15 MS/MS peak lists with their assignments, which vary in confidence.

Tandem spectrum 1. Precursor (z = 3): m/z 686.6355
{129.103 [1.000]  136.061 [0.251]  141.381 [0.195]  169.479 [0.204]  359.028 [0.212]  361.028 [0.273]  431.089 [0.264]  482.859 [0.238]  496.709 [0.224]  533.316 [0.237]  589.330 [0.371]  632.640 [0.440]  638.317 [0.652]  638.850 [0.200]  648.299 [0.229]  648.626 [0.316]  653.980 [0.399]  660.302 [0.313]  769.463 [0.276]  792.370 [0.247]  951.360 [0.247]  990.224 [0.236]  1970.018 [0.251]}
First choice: no reliable match

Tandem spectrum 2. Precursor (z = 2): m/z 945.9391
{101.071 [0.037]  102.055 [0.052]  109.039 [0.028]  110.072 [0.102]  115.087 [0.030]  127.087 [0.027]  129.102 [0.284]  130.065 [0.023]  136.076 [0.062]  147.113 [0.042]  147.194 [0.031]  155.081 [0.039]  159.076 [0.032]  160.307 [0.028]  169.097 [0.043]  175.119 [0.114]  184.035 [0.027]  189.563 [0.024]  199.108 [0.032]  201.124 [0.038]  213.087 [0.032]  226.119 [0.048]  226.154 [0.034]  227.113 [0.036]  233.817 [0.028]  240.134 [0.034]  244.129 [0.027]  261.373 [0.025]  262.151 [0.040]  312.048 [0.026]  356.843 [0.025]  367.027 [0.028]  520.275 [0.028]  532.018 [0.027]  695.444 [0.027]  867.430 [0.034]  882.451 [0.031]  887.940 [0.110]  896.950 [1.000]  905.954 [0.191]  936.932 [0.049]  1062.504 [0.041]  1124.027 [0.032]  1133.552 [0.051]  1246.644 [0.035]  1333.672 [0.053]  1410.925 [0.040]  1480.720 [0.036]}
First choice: no confident match

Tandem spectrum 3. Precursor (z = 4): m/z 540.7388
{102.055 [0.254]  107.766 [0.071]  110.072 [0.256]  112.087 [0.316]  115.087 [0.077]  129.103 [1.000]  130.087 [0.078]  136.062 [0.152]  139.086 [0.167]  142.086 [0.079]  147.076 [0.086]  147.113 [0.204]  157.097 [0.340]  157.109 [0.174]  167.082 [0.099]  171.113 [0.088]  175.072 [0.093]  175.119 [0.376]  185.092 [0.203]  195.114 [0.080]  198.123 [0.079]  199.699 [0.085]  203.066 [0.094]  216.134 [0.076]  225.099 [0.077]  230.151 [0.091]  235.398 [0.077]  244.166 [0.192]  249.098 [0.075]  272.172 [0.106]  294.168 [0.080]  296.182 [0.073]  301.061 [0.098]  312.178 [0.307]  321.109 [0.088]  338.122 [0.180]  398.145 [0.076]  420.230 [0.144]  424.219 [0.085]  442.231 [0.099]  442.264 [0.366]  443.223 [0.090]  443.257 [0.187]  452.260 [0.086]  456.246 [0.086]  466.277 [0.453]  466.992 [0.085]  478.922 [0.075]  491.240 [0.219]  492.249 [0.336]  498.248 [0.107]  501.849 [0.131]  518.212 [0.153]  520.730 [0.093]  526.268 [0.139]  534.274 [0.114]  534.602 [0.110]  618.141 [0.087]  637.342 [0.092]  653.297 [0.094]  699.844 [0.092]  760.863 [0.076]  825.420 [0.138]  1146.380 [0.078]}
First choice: no peptide assigned

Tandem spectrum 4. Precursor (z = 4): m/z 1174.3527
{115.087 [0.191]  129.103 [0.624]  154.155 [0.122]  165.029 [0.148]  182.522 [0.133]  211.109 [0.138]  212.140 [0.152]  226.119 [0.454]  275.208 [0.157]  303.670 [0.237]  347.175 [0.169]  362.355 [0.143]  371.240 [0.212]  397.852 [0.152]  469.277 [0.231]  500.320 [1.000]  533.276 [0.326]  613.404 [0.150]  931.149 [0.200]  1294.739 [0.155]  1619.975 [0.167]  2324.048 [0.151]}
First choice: no confident match

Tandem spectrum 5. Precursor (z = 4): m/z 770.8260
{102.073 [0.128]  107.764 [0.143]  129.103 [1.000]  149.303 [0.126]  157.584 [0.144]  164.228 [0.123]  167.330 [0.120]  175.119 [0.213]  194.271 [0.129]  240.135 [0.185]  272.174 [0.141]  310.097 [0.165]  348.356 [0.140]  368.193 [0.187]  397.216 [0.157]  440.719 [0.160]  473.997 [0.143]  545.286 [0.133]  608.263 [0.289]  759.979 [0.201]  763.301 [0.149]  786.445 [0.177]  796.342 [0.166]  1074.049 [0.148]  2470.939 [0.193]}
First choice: unknown

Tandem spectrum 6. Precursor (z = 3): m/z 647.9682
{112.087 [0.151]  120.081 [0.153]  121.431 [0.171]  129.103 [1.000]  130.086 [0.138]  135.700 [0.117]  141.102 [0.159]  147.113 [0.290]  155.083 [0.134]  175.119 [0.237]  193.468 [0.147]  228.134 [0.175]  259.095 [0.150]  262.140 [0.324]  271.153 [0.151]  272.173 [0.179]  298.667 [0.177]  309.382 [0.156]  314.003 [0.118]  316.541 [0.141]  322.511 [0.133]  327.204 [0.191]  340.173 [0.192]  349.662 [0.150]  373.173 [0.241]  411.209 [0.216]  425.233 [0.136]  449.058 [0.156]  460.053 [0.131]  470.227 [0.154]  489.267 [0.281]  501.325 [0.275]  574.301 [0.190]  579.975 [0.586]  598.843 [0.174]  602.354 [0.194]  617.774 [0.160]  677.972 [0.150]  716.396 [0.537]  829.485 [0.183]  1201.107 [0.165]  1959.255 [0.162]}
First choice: unknown

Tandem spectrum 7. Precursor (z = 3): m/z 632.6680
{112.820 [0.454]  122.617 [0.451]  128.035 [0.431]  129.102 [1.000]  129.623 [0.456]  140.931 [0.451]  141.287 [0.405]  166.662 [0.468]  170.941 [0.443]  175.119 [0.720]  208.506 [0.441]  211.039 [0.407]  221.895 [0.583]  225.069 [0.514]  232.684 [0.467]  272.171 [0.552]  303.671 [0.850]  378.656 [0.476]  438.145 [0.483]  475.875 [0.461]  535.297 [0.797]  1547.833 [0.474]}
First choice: no reliable match

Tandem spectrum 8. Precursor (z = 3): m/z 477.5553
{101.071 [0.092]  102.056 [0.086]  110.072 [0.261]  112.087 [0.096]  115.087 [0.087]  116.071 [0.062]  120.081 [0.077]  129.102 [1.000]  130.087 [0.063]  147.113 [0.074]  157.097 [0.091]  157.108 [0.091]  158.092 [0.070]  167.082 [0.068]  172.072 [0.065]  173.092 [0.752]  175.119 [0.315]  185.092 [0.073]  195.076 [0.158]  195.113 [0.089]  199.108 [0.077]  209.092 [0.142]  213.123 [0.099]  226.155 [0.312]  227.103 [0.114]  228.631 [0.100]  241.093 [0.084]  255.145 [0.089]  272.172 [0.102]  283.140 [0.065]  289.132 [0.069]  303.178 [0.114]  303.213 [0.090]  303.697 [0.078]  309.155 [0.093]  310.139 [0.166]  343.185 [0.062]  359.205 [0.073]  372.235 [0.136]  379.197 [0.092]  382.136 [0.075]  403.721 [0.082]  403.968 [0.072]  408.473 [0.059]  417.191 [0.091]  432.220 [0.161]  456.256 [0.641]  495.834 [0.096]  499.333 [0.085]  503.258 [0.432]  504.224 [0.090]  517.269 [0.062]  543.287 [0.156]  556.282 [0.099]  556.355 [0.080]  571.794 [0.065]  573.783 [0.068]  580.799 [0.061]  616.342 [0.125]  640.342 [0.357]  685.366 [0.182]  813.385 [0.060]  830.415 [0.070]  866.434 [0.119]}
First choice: none found

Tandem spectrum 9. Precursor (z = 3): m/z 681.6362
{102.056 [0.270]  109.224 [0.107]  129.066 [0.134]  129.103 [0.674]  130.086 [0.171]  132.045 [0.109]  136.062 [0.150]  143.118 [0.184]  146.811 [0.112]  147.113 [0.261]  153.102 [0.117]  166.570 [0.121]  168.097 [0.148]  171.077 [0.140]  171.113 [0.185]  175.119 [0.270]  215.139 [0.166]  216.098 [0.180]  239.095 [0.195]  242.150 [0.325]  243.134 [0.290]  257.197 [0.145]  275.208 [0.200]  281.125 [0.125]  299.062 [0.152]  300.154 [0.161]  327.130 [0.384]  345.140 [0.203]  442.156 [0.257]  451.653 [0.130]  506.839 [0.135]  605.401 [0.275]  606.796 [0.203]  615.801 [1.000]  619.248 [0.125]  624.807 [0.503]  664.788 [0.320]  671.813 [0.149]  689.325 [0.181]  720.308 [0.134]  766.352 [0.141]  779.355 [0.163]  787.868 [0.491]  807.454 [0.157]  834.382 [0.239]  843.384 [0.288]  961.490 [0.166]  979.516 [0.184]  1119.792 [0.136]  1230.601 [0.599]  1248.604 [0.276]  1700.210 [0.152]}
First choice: AGLES(+79.97)GAEPGDGDSDTTKKK - very likely, 90%; alternatively AGLESGAEPGDGDS(+79.97)DTTKKK - long shot, 10%
Chemical formula: C79H132N23O38P
Precursor error: +1.3 ppm
Residues whose order the peaks leave open: A1-G2, E4-A7, P9-D11, G12-D13, S14-D15, T16-K18
Labelled peaks (first sequence): 102.056 = imm. E, 129.066 = b2, 129.103 = y1-H2O, 130.086 = y1-NH3, 143.118 = internal GL-CO, 147.113 = y1, 171.113 = internal GL, 215.139 = internal LE-CO, 242.150 = b3, 243.134 = internal LE, 257.197 = y2-H2O, 275.208 = y2, 300.154 = internal GLE, 327.130 = internal PGDG, 442.156 = internal PGDGD, 605.401 = y5, 615.801 = y12-H2O 2+, 624.807 = y12 2+, 689.325 = y13 2+, 787.868 = y16-H3PO4 2+, 807.454 = y7, 961.490 = y9-H2O, 979.516 = y9, 1230.601 = y12-H2O, 1248.604 = y12

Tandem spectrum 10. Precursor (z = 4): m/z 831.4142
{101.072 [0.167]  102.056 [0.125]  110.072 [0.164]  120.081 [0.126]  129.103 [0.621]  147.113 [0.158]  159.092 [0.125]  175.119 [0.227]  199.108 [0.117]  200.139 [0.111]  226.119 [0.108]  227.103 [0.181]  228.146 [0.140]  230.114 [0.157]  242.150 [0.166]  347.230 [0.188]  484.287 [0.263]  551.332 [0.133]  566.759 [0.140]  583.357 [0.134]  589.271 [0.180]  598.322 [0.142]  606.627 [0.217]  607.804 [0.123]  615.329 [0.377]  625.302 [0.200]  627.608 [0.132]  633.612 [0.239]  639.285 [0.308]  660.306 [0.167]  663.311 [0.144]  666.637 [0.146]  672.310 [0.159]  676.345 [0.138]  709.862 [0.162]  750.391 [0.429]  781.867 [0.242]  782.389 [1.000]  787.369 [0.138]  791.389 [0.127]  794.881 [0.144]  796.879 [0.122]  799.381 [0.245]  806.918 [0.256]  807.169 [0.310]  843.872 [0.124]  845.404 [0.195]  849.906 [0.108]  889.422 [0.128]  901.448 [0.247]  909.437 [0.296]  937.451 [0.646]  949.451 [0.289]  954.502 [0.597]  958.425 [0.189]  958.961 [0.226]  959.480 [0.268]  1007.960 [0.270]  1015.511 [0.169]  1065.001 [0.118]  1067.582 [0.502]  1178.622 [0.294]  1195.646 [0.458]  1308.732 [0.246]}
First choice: no reliable match

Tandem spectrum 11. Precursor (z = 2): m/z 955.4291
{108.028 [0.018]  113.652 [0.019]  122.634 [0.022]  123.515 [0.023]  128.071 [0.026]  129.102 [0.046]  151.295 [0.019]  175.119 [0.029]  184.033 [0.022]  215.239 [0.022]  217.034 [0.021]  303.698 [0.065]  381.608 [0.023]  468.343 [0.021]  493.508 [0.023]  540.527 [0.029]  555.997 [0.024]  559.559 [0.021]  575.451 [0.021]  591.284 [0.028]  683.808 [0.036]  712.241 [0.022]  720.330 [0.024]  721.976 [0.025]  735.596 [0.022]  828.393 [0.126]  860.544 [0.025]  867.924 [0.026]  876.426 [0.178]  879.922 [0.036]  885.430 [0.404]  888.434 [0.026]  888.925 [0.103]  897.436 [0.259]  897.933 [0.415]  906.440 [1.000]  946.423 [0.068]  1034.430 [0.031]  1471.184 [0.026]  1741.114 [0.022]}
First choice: unassigned

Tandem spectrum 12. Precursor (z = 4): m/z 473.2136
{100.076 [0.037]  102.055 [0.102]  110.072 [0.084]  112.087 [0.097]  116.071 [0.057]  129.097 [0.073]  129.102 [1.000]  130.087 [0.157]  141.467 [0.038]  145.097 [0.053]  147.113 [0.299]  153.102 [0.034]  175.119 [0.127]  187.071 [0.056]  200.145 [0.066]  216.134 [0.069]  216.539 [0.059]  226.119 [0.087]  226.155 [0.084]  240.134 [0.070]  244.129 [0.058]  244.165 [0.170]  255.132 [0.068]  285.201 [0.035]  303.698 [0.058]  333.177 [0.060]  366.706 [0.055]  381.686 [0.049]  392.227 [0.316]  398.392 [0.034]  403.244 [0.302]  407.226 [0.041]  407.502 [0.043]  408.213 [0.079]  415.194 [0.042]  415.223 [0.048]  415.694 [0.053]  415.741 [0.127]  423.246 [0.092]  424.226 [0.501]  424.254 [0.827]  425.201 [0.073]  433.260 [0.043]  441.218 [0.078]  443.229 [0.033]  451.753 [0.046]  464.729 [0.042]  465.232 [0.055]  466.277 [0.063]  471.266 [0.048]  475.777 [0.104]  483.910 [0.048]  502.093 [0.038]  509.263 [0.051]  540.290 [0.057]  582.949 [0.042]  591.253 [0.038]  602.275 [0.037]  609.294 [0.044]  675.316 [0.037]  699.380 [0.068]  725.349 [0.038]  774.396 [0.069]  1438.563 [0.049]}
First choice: unassigned

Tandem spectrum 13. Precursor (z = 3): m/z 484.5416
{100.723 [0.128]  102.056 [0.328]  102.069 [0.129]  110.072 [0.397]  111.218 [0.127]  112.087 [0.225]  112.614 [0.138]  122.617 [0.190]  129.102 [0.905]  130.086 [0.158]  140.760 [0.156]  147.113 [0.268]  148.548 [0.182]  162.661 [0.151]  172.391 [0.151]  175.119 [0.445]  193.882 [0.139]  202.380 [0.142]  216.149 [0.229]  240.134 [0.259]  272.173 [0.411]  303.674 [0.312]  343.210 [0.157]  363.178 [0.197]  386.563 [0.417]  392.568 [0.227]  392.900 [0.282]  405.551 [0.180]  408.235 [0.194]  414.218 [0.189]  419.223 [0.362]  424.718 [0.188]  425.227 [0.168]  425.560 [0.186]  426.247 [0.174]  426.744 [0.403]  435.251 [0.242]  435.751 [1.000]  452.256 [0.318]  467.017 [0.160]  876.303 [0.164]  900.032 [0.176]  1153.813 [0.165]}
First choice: unassigned

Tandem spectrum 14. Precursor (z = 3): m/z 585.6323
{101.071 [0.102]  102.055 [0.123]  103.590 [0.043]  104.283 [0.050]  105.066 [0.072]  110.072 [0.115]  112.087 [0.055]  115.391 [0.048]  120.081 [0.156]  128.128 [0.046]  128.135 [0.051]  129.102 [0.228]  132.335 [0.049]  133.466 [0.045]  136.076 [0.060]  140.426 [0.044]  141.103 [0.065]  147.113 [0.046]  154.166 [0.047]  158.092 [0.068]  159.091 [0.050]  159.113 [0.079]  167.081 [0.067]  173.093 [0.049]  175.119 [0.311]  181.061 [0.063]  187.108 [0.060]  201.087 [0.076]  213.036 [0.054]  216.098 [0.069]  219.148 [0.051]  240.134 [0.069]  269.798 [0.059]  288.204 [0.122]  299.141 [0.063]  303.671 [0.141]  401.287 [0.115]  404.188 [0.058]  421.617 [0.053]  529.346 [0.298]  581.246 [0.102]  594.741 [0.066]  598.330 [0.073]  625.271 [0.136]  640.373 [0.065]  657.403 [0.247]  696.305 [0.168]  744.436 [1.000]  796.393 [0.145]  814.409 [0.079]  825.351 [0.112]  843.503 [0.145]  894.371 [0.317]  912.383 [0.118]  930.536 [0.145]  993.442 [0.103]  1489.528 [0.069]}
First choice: TRS(+79.97)TVAESVSQQILR - toss-up, 50%; alternatively TRST(+79.97)VAESVSQQILR - long shot, 35%; alternatively T(+79.97)RSTVAESVSQQILR - long shot, 15%
Labelled peaks (first sequence): 101.071 = imm. Q, 102.055 = imm. E, 112.087 = imm. R-NH3, 158.092 = y1-NH3, 159.113 = internal SV-CO, 173.093 = internal AE-CO, 175.119 = y1, 187.108 = internal SV, 201.087 = internal AE, 216.098 = internal SQ, 288.204 = y2, 401.287 = y3, 529.346 = y4, 598.330 = b6-H3PO4, 625.271 = b5, 640.373 = y5-NH3, 657.403 = y5, 696.305 = b6, 744.436 = y6, 814.409 = b8-H3PO4, 825.351 = b7, 843.503 = y7, 894.371 = b8-H2O, 912.383 = b8, 930.536 = y8, 993.442 = b9-H2O

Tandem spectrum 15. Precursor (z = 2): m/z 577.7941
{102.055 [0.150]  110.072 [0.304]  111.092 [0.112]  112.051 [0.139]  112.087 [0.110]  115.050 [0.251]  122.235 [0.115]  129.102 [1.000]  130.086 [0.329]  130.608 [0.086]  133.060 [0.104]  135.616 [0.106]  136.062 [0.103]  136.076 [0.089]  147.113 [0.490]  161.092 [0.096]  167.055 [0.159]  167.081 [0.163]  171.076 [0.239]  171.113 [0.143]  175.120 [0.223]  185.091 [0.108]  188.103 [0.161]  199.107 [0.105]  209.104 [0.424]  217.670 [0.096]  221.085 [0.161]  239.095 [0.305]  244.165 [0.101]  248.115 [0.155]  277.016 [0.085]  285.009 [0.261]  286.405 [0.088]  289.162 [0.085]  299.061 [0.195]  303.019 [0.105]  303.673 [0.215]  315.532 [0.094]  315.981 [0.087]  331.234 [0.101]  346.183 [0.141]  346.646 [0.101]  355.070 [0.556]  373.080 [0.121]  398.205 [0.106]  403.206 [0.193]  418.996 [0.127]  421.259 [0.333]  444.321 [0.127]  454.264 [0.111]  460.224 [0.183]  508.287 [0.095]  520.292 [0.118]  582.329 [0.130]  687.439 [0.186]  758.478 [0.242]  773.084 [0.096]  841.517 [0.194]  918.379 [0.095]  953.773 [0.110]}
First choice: NTT(+79.97)ADKLAIK - likely, 70%; alternatively NT(+79.97)TADKLAIK - long shot, 25%
Labelled peaks (first sequence): 129.102 = y1-H2O, 130.086 = y1-NH3, 147.113 = y1, 188.103 = a2, 331.234 = y3, 421.259 = y8-H3PO4 2+, 444.321 = y4, 687.439 = y6, 758.478 = y7, 841.517 = y8-H3PO4

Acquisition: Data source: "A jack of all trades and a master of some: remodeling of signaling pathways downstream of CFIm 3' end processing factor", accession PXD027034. Material from Homo sapiens was analysed. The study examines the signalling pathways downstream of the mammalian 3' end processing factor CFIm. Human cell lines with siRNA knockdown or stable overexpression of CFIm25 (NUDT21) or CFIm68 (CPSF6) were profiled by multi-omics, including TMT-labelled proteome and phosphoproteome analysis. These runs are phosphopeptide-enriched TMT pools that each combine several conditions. Spectra from Q Exactive HF.